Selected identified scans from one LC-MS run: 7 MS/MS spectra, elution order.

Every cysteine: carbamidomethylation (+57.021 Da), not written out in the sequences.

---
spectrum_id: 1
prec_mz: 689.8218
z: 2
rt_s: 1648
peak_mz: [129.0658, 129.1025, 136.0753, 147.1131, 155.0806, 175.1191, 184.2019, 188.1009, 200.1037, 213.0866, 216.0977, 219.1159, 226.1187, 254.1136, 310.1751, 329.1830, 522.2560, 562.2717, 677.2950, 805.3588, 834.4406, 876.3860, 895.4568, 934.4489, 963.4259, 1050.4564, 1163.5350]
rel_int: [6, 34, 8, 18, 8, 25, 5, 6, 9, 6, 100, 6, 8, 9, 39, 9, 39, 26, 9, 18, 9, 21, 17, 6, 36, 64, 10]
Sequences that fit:
1) TNLSSAQDSGGWR | 99%
Protein match: Glucose-6-phosphate 1-dehydrogenase (zwf, Q0RH17) | Position in protein: 155-167 | Protein's organism: Frankia alni | Precursor neutral mass: 1377.629 Da
Peak labels:
y1 175.1191
a2 188.1009
int AQ 200.1037
b2 216.0977
b3 329.1830
y5 562.2717
y6 677.2950
y7 805.3588
y8 876.3860
y9 963.4259
y10 1050.4564
y11 1163.5350

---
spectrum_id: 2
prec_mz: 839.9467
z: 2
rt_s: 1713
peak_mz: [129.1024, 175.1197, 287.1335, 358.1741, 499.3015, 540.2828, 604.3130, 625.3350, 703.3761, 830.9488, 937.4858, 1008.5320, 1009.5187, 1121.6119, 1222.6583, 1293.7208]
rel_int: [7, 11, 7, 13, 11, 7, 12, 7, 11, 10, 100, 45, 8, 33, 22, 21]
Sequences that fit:
1) VSGAAATLAPHVAAASER | 90%
Protein match: Uncharacterized protein (FRAAL0364, Q0RTQ8) | Position in protein: 99-116 | Protein's organism: Frankia alni | Precursor neutral mass: 1677.879 Da
Peak labels:
y1 175.1197
y2-NH3 287.1335
b7-H2O 540.2828
y6 604.3130
y7 703.3761
precursor-H2O(2+) 830.9488
y9 937.4858
y10 1008.5320
y11 1121.6119
y12 1222.6583

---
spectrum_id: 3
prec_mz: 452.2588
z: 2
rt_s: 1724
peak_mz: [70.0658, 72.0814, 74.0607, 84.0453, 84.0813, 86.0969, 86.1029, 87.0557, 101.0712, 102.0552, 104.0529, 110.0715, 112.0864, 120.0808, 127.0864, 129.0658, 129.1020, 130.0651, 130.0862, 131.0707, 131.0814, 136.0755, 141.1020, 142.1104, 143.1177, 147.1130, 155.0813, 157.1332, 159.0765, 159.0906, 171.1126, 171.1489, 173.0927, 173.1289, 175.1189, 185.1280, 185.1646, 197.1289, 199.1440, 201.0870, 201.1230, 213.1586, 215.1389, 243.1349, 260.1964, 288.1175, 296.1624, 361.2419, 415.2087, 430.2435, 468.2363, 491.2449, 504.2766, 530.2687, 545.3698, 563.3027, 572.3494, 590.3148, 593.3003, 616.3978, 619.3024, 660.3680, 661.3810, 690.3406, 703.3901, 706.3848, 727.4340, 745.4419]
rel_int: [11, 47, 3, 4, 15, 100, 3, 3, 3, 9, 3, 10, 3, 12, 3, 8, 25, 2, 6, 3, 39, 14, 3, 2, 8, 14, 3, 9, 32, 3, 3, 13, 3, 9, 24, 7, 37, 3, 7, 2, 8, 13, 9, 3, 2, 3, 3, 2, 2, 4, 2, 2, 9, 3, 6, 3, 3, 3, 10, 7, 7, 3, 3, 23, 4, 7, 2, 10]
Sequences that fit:
1) SAEALATLK | 95%
Protein match: Probable adenylyltransferase/sulfurtransferase MoeZ (moeB, Q0RD00) | Position in protein: 354-362 | Protein's organism: Frankia alni | Precursor neutral mass: 902.503 Da
Peak labels:
immonium T 74.0607
immonium E-H2O 84.0453
immonium K-NH3 84.0813
immonium L/I 86.0969
immonium E 102.0552
y1-H2O 129.1020
y1-NH3 130.0862
a2 131.0814
y1 147.1130
b2 159.0765
y2 260.1964
b3 288.1175
y3 361.2419
y5 545.3698
y6 616.3978
y7-H2O 727.4340
y7 745.4419

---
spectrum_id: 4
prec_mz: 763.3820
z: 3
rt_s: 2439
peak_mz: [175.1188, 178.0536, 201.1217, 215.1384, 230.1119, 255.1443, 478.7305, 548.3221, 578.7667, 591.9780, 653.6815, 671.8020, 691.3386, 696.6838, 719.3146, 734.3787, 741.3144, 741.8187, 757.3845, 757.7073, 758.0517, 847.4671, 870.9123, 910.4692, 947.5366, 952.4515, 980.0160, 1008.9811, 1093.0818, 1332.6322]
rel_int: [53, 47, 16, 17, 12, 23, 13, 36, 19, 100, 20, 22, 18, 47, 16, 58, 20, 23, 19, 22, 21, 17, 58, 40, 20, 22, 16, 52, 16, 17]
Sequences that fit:
1) AEQADRERAEGEVLGEYLPR | 90%
Protein match: GatB/YqeY domain-containing protein (FRAAL6545, Q0RBL6) | Position in protein: 84-103 | Protein's organism: Frankia alni | Precursor neutral mass: 2287.124 Da
Peak labels:
y1 175.1188
y2-NH3 255.1443
b8(2+) 478.7305
y4 548.3221
b10(2+) 578.7667
b12(2+) 671.8020
y18(3+) 696.6838
y6 734.3787
precursor-H2O(3+) 757.3845
precursor-NH3(3+) 757.7073
y7 847.4671
b16(2+) 870.9123
b17(2+) 952.4515
b18(2+) 1008.9811

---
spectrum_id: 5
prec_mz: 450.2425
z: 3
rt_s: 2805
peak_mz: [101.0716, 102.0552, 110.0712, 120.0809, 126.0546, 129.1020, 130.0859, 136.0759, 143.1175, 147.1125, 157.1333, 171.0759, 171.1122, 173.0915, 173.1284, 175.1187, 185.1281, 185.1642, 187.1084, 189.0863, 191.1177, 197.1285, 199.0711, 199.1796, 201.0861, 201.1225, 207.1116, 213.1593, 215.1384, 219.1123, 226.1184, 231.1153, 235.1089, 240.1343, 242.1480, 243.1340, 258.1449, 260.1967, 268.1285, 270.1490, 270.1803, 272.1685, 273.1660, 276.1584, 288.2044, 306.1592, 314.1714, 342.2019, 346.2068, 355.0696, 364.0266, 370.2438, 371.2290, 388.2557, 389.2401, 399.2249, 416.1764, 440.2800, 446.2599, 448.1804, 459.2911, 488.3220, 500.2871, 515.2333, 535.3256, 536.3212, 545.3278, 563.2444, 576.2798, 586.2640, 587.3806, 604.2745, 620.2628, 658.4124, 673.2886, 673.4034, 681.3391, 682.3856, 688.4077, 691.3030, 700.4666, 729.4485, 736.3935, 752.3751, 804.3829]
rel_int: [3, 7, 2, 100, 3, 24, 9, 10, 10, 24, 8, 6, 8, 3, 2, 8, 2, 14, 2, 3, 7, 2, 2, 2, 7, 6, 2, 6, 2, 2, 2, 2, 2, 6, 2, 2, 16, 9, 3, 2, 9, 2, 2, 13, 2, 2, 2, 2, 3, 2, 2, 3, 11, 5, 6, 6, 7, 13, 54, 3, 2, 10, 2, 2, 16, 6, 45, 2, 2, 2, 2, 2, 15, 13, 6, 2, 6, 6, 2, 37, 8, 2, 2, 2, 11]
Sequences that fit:
1) DKGDFGAIVGLEK | 99%
Precursor neutral mass: 1347.706 Da
Peak labels:
immonium E 102.0552
immonium F 120.0809
y1-H2O 129.1020
y1-NH3 130.0859
int GL-CO 143.1175
y1 147.1125
int AI-CO 157.1333
int GL 171.1122
int AI 185.1281
int IV-CO 185.1642
int IV 213.1593
int LE-CO 215.1384
b2-H2O 226.1184
int GAI 242.1480
int LE 243.1340
y2-H2O 258.1449
int IVG 270.1803
y5(2+) 273.1660
y3-H2O 371.2290
y3 389.2401
int VGLE 399.2249
b4 416.1764
y4 446.2599
y5 545.3278
b5 563.2444
b6 620.2628
y6 658.4124
b7-H2O 673.2886
b7 691.3030
y7 729.4485
b8 804.3829

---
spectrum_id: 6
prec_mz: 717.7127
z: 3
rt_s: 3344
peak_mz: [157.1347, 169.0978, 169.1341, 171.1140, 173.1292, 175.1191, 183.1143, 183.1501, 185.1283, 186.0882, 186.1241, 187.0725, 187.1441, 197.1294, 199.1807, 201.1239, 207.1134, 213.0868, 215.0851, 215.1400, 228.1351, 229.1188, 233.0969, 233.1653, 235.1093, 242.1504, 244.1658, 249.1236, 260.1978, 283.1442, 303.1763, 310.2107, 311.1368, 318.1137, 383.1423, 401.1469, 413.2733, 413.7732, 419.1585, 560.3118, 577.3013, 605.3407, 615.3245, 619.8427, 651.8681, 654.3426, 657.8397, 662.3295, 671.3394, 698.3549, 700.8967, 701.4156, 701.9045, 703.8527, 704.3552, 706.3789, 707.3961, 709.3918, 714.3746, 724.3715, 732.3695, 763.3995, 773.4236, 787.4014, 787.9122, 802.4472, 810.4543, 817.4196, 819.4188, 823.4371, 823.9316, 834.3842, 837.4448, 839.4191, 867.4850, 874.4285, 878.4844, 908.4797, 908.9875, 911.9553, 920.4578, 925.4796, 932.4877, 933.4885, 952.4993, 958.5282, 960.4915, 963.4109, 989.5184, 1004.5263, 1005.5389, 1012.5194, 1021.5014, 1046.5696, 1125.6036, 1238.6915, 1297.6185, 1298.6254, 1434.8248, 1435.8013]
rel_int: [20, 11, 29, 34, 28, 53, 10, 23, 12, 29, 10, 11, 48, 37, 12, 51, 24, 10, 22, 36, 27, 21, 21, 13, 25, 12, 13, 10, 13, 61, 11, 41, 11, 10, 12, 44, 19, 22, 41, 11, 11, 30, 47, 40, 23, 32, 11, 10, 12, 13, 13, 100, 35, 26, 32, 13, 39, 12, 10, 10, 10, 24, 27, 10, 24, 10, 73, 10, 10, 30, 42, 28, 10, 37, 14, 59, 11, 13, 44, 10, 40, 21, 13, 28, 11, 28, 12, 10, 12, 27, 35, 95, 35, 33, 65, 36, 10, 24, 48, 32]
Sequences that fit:
1) ADMTIGQPVLISDHLNLTGR | 99%
Protein match: Purine nucleoside phosphorylase (deoD, Q0RRF7) | Position in protein: 128-147 | Protein's organism: Frankia alni | Precursor neutral mass: 2150.116 Da
Peak labels:
y1 175.1191
b2 187.0725
int PVL 310.2107
b3 318.1137
b4-H2O 401.1469
int VLIS 413.2733
b4 419.1585
y5 560.3118
y11(2+) 619.8427
y13-NH3(2+) 709.3918
y14-NH3(2+) 773.4236
b15-H2O(2+) 787.4014
b15-NH3(2+) 787.9122
y7 810.4543
y17-NH3(2+) 908.9875
y8 925.4796
b18(2+) 960.4915
y9 1012.5194
y10 1125.6036
y11 1238.6915
y13 1434.8248

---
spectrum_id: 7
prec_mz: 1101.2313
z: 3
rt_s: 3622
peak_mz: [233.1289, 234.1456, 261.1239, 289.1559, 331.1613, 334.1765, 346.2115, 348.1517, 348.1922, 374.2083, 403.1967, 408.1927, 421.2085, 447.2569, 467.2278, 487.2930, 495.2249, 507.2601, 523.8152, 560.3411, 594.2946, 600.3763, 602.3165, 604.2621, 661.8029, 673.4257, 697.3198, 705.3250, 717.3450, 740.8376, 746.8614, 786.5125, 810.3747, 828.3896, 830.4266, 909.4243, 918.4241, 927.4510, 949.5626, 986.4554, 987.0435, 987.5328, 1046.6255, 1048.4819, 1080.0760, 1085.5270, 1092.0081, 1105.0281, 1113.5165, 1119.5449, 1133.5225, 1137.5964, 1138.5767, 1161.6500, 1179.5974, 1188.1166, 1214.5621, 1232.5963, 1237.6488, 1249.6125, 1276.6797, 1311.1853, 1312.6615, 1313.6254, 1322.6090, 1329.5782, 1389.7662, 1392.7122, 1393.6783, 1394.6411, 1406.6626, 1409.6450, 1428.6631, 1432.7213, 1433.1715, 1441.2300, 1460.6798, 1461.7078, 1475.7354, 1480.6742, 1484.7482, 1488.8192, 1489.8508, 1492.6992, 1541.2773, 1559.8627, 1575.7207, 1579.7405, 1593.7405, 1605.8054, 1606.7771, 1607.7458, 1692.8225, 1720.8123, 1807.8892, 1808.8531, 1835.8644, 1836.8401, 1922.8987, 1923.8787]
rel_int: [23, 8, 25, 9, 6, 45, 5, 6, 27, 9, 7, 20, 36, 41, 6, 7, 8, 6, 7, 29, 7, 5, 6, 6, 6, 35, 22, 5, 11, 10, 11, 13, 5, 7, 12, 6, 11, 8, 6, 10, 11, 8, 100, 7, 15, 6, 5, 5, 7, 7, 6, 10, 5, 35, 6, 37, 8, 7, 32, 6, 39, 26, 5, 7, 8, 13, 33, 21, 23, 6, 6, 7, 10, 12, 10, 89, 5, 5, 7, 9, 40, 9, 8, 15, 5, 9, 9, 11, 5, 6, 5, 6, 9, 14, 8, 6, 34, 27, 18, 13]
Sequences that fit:
1) GYISPYFVTDADRQEAVLDDPYILIVNSK | 99%
Precursor neutral mass: 3300.672 Da
Peak labels:
int PY-CO 233.1289
y2 234.1456
int PY 261.1239
y3-NH3 331.1613
b3 334.1765
y3 348.1922
int PYI 374.2083
b4-H2O 403.1967
int PYF 408.1927
b4 421.2085
y4 447.2569
int PYIL 487.2930
int SPYF 495.2249
int PYFV 507.2601
y9(2+) 523.8152
y5 560.3411
int PYILI 600.3763
y6 673.4257
y7 786.5125
b7-H2O 810.3747
b7 828.3896
b8 927.4510
y8 949.5626
y17(2+) 987.0435
y9 1046.6255
y19(2+) 1080.0760
y20(2+) 1137.5964
y10 1161.6500
y21-NH3(2+) 1179.5974
y21(2+) 1188.1166
b11 1214.5621
y22(2+) 1237.6488
y11 1276.6797
y23(2+) 1311.1853
b12 1329.5782
y12 1389.7662
y24(2+) 1392.7122
y25-NH3(2+) 1432.7213
y25(2+) 1441.2300
y26-H2O(2+) 1475.7354
y26(2+) 1484.7482
y13 1488.8192
y27(2+) 1541.2773
y14 1559.8627

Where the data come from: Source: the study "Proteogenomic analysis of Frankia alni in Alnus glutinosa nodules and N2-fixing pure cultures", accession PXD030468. The origin of the sample is Frankia alni. The sample: strain: ACN14a. Protease: trypsin. Tandem mass spectra were obtained on Q Exactive HF.